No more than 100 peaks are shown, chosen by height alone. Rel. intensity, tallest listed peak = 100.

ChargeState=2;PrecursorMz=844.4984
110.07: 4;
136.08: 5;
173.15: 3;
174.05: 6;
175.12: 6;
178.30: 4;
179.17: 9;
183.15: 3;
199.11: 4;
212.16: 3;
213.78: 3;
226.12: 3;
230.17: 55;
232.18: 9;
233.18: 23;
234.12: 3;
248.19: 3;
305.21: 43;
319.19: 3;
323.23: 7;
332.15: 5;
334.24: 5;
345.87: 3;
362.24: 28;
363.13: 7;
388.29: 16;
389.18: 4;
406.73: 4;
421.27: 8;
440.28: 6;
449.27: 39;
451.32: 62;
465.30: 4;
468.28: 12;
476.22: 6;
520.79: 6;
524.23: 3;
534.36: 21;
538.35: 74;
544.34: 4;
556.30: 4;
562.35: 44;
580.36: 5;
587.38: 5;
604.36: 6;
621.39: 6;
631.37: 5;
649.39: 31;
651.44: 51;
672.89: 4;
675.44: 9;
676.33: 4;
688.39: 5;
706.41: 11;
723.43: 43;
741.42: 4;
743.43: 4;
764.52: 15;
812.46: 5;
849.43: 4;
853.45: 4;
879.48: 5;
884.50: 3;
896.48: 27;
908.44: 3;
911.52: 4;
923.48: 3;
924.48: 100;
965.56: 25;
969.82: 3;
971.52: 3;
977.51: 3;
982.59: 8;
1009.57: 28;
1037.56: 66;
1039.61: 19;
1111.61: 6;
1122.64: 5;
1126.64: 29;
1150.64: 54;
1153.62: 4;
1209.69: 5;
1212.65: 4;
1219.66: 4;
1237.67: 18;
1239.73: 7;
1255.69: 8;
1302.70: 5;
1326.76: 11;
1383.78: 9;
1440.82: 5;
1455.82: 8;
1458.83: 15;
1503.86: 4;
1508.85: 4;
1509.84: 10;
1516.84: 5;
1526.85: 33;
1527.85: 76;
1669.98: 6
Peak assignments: b6 (924.48); y2 (538.35); b7 (1037.56); y1 (451.32); b8 (1150.64); y3 (651.44); b3 (562.35); cleaved tag (305.21); b2 (449.27); b4 (649.39); y7 (1126.64); a7 (1009.57); b1 (362.24); a6 (896.48); y5-NH3 (965.56); a3 (534.36); y6 (1039.61); b9 (1237.67); y4 (764.52); y9 (1326.76); b5 (706.41); y5 (982.59); a2 (421.27); y8 (1239.73); int SGW[Dioxidation] (363.13); int LSGW[Dioxidation] (476.22); a4 (621.39); b4-H2O (631.37); a1 (334.24); a9 (1209.69); b5-H2O (688.39); b3-H2O (544.34); b9-H2O (1219.66); int GW[Dioxidation]I (389.18)
Putative IDs:
#1 [TMTpro]-GSLSGW[Dioxidation]ILSK[TMTpro], probability 0.90
Chemical formula: C64[13C]14H128N14[15N]4O22; Precursor error: +1.2 ppm; Intensity explained: 61%; Bonds covered: 9 of 9; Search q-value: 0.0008; From protein: Calnexin (Canx, P35564); Protein's organism: Mus musculus; Measured neutral mass: 1686.982 Da; Residues the ladder does not order: none

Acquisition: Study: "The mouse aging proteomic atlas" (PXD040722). Origin (species): Mus musculus. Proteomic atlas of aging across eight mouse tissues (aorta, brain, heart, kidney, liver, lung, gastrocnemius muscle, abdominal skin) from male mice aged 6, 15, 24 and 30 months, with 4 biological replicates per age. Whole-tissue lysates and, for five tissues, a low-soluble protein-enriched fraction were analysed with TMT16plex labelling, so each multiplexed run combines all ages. Recorded for this sample: strain: C57BL/6J; genotype: wild type; mixed in run: ages 6, 15, 24 and 30 months. The digesting enzyme was trypsin. MS/MS acquired on Orbitrap Fusion Lumos.